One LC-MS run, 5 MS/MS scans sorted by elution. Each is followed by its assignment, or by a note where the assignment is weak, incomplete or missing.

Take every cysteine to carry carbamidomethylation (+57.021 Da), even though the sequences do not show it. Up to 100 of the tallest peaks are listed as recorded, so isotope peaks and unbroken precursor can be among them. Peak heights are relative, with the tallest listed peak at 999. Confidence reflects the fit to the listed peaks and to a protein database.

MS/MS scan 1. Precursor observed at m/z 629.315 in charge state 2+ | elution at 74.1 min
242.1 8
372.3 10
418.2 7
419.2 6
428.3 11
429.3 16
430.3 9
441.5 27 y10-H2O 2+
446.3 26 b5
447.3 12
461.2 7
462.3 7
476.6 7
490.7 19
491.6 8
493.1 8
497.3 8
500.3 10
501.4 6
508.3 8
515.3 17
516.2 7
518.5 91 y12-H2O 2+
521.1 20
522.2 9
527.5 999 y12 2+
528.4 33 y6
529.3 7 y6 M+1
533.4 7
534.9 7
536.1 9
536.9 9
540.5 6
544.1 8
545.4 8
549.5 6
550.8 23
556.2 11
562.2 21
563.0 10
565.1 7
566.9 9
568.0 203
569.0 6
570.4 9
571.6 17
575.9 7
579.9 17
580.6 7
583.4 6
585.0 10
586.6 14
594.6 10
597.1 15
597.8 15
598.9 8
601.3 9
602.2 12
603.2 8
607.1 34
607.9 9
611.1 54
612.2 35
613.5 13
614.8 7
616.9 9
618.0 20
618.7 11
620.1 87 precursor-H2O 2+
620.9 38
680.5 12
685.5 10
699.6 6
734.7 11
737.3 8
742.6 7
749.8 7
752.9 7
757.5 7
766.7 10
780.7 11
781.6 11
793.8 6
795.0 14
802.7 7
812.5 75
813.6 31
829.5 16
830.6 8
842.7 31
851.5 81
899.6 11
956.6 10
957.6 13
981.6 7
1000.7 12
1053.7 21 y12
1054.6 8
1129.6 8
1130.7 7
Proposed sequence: GFPGSP[Oxidation]GNVGPAGK (confidence 40%)
Neutral mass: 1256.615 Da

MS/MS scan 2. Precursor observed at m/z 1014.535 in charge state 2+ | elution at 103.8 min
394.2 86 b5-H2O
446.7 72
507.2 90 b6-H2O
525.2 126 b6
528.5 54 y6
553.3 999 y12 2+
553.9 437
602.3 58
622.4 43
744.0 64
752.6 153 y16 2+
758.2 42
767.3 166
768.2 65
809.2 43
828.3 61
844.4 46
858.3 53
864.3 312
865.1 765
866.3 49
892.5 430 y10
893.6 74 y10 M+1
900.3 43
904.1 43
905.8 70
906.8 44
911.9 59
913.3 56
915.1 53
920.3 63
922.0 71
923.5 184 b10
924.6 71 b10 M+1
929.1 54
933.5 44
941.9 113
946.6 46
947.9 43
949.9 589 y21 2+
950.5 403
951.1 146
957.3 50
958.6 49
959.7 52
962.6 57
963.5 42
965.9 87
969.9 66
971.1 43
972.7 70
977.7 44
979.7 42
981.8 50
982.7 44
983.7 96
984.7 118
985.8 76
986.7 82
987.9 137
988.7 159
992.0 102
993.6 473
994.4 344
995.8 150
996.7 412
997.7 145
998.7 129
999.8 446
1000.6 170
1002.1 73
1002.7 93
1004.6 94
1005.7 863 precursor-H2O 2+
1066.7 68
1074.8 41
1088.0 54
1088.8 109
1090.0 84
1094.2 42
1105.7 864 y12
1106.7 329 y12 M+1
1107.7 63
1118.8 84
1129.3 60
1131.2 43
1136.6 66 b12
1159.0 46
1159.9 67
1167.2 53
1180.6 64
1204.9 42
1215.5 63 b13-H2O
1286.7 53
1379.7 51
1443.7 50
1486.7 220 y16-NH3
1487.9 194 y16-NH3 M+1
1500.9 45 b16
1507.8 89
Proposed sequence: EGPAGLP[Oxidation]GIDGRPGPIGPAGAR (confidence 40%)
Neutral mass: 2027.055 Da

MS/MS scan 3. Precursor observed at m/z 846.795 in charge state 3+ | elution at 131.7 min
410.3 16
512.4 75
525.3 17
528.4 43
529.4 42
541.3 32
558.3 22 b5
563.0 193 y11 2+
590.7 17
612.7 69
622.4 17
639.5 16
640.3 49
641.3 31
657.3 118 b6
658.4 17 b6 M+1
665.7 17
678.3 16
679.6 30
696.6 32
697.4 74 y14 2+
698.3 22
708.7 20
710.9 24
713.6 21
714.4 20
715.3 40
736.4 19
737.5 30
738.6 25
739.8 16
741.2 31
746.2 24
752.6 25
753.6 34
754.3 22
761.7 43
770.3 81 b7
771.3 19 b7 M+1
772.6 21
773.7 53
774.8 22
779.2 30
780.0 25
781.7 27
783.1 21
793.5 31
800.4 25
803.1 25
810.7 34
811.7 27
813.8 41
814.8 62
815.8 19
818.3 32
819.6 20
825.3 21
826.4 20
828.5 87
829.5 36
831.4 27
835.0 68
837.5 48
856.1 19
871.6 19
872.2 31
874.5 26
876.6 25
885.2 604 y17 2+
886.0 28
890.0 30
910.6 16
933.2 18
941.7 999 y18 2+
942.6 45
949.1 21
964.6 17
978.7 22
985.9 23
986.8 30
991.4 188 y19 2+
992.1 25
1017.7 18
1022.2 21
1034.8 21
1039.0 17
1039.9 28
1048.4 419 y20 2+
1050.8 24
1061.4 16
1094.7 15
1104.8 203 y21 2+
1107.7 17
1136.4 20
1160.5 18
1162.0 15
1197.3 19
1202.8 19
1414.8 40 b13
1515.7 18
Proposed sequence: SDQLNVISCQGLVTPGRPGISLVK (confidence 99%)
PTMs: only the fixed ones | Share of listed intensity explained: 55% | Neutral mass: 2537.363 Da

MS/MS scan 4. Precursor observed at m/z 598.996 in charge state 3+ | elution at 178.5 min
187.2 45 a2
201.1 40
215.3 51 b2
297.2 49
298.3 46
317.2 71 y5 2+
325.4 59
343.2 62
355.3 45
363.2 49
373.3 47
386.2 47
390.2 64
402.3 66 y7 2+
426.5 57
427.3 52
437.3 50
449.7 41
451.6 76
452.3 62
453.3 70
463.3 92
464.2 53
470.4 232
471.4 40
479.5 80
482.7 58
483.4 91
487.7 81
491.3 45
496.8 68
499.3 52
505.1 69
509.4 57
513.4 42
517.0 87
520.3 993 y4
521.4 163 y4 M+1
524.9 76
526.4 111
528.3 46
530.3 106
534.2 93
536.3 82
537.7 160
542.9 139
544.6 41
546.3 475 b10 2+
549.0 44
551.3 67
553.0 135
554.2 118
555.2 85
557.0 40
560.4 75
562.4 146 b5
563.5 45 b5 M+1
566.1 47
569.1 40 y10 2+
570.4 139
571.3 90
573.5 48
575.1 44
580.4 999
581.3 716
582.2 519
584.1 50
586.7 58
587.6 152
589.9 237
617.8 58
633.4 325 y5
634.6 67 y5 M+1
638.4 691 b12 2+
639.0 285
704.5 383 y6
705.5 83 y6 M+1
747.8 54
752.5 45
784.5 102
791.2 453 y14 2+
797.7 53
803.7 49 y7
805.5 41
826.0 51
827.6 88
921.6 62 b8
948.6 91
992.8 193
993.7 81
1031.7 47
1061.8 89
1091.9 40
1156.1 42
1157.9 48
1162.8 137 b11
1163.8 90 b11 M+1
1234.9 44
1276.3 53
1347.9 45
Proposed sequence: TISFIPDFAVAIPTFR (confidence 99%)
PTMs: none | Share of listed intensity explained: 35% | Neutral mass: 1793.966 Da

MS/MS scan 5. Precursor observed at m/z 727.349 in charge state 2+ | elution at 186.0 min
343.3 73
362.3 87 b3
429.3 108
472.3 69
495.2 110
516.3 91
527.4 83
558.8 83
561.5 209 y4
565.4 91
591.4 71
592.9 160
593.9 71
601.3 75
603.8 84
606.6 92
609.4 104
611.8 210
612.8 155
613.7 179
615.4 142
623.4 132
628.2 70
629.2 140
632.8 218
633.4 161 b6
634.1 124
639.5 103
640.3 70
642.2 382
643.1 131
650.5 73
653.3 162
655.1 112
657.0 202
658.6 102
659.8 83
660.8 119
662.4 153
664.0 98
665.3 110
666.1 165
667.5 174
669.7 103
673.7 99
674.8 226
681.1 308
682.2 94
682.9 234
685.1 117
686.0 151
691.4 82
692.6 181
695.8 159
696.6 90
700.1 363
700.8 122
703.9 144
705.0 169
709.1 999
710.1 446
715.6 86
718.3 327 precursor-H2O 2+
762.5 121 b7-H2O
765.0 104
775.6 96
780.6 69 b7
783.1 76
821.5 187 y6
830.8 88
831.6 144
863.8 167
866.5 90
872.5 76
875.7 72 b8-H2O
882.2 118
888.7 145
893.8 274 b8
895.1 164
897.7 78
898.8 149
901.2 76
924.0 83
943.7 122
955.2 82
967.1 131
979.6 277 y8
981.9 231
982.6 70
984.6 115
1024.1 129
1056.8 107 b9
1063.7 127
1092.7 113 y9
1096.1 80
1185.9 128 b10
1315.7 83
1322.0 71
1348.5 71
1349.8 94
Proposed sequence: DVFLGTFLYEYS (confidence 80%)
Neutral mass: 1452.683 Da

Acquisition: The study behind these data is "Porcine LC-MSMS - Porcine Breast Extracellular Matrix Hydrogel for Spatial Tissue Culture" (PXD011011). The material is from Sus scrofa domesticus. Proteomic characterisation of the extracellular matrix extracted from decellularised porcine breast fatty tissue, used to make hydrogels and porous scaffolds for spatial culture of human breast cells. Decellularisation with detergents (conventional method versus a modified method) was followed by protein extraction with a urea/thiourea gradient and LC-MS/MS identification. The sample: material: decellularized breast fatty tissue extracellular matrix. Digestion: trypsin. Which instrument? LTQ Orbitrap Elite. Fragment tolerance: 0.5 m/z.